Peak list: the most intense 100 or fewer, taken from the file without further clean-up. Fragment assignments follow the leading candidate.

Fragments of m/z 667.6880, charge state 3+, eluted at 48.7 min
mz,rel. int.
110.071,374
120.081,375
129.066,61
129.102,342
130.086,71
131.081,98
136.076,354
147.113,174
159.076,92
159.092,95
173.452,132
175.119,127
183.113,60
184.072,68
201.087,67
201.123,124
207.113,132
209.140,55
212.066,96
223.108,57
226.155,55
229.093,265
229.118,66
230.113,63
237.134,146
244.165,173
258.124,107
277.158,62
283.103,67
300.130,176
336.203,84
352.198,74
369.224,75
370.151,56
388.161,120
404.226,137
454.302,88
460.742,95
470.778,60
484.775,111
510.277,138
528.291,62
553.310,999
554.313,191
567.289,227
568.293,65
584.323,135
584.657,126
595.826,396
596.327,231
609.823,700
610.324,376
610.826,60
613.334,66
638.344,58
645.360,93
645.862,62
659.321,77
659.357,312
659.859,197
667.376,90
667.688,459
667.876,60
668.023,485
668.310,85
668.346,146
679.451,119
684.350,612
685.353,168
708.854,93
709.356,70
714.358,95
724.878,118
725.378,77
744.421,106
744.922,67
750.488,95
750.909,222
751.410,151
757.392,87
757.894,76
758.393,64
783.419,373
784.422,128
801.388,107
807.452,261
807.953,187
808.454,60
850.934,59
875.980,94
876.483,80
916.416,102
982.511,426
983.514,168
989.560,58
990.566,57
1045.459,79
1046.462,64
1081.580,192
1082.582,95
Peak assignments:
| m/z | ion |
|---|---|
| 110.071 | immonium H |
| 136.076 | immonium Y |
| 175.119 | y1 |
| 209.140 | int VH-CO |
| 223.108 | a2 |
| 237.134 | int VH |
| 277.158 | y5++ |
| 336.203 | int VHV |
| 352.198 | y3-NH3 |
| 369.224 | y3 |
| 370.151 | b3-H2O |
| 388.161 | b3 |
| 460.742 | y8++ |
| 510.277 | y9++ |
| 553.310 | y5 |
| 554.313 | y5 iso1 |
| 584.323 | y15+++ |
| 584.657 | y15+++ iso1 |
| 609.823 | b10++ |
| 610.324 | b10++ iso1 |
| 610.826 | b10++ iso2 |
| 613.334 | y16+++ |
| 659.357 | b11++ |
| 659.859 | b11++ iso1 |
| 667.688 | p+++ |
| 668.023 | p+++ iso1 |
| 684.350 | y6 |
| 685.353 | y6 iso1 |
| 724.878 | b12++ |
| 725.378 | b12++ iso1 |
| 750.909 | y13++ |
| 751.410 | y13++ iso1 |
| 783.419 | y7 |
| 784.422 | y7 iso1 |
| 807.452 | y14++ |
| 807.953 | y14++ iso1 |
| 808.454 | y14++ iso2 |
| 875.980 | y15++ |
| 876.483 | y15++ iso1 |
| 982.511 | b8 |
| 983.514 | b8 iso1 |
| 1081.580 | b9 |
| 1082.582 | b9 iso1 |
Possible peptides: {"YSHLLRPDVHVMPSPPR": "confident, 99%"}
Molecular formula: C90H141N27O23S
Calculated monoisotopic mass: 2000.0414 Da
Precursor mass error: +0.4 ppm
Intensity explained: 59%
Backbone bonds with an ion: 11 of 16
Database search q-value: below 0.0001
Species: Sulfurospirillum multivorans

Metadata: Organisms in this study: Sulfurospirillum multivorans and Sulfurospirillum cavolei NBRC 109482. The sample: material: cells; extract: crude extract, short SDS gel cleanup. Proteins were subjected to digestion with trypsin. Fragmentation was carried out by HCD, with Orbitrap Fusion as the instrument.